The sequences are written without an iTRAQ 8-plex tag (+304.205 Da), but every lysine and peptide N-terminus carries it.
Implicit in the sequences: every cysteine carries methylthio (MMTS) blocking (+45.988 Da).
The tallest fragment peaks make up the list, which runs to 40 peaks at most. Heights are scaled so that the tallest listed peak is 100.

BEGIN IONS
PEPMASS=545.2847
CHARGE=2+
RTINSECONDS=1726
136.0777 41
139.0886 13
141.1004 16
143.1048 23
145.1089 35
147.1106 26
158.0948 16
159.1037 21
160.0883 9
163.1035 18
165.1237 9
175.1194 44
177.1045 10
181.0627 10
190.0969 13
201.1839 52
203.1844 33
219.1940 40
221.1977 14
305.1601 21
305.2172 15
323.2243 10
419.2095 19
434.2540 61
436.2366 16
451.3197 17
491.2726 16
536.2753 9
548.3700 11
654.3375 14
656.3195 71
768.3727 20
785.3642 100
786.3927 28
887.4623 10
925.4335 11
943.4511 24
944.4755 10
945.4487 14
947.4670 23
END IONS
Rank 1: EGYGGFR
Confidence in the match: 0.95
Competing matches: none found
Mods: only the fixed ones; Share of listed intensity explained: 36%; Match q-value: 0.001; Source protein: Nucleolar RNA helicase 2 (DDX21, Q9NR30); Residues: 719-725; Stretches of unproven order: none
Identified fragments: 656.3195 y(6); 434.2540 b(1); 175.1194 y(1); 136.0777 imm Y; 305.1601 y(2)-NH3; 768.3727 b(5); 419.2095 y(4)-NH3; 436.2366 y(4); 158.0948 y(1)-NH3; 491.2726 b(2); 654.3375 b(3); 536.2753 precursor-H2O++

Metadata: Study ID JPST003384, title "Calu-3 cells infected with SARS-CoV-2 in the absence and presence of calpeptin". Origin (species): Homo sapiens. Cell lysate proteins digested and fractionated (apparently cation exchange, CEX fractions); 85 min LC gradient on a TripleTOF 5600. Sample details: strain: Calu-3; material: cells. Digestion: trypsin. MS/MS acquired on TripleTOF 5600.